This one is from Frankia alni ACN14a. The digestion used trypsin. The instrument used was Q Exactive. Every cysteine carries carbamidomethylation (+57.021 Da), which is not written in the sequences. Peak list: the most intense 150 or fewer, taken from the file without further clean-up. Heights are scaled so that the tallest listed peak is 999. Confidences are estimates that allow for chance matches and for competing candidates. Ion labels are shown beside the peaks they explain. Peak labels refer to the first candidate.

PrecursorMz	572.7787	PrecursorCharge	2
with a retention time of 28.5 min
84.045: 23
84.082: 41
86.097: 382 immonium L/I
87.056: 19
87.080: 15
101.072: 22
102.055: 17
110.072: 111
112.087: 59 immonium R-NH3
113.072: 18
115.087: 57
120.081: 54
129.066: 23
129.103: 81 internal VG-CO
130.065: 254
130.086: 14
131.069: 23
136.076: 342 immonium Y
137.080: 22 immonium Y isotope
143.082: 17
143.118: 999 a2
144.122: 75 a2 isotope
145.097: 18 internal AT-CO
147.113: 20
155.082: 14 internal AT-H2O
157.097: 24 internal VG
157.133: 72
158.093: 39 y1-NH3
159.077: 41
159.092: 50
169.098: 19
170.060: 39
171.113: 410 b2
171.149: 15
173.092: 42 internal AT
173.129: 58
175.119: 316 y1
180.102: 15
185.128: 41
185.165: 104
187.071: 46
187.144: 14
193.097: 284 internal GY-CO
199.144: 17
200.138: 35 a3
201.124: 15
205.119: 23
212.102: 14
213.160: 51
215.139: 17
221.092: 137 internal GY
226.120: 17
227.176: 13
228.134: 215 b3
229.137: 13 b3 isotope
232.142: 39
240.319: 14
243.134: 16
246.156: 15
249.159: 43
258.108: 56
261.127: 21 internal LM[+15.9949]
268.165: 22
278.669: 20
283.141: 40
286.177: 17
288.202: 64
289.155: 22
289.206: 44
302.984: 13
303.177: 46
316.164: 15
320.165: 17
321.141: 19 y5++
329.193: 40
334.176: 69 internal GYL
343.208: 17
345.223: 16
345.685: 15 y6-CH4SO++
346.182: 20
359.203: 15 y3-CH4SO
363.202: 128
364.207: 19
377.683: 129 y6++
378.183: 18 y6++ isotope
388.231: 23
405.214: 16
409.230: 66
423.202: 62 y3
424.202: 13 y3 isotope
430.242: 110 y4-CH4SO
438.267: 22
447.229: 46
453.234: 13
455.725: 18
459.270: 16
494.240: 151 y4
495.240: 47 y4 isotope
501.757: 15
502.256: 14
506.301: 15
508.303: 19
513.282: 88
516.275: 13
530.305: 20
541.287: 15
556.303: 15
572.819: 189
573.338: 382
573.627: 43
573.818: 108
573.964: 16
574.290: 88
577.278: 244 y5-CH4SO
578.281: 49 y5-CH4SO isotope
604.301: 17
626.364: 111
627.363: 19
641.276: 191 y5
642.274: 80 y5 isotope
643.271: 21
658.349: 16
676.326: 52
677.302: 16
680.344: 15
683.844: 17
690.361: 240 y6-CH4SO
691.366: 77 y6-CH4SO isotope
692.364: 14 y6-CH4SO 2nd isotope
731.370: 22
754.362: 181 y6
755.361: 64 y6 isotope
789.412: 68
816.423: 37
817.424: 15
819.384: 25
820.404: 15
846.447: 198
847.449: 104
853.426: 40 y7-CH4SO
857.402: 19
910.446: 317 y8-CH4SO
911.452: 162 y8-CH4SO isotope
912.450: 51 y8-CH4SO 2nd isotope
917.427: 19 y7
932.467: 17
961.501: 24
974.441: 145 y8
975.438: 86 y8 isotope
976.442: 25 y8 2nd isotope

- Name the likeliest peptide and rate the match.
  AVGYLM[+15.9949]ATM[+15.9949]R - confident
Further peaks fit a co-eluting peptide: LATAIAEETAR [z=2] - b2 185.128, y2 246.156, b3 286.177, y6 676.326, y7 789.412, y9 961.501